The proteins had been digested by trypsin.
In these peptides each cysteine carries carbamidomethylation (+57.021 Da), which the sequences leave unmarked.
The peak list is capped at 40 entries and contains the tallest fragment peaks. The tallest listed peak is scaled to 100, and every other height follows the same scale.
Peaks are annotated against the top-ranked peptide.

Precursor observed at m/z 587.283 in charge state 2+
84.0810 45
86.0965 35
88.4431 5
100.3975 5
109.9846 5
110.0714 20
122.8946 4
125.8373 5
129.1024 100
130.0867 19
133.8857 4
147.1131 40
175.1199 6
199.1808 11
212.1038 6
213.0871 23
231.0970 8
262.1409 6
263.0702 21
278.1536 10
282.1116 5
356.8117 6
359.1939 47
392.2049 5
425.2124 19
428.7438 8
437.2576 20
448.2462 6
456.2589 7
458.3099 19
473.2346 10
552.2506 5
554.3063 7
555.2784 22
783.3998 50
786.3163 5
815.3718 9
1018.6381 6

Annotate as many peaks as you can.
84.0810,imm. K-NH3
129.1024,y1-H2O
130.0867,y1-NH3
147.1131,y1
262.1409,y2
263.0702,b2
359.1939,y3
392.2049,y7 2+
425.2124,int. PNVN
473.2346,y4
555.2784,y5-NH3
783.3998,y7
815.3718,b7

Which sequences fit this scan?
* M(+15.99)DKPNVNPDK [very high, 99%]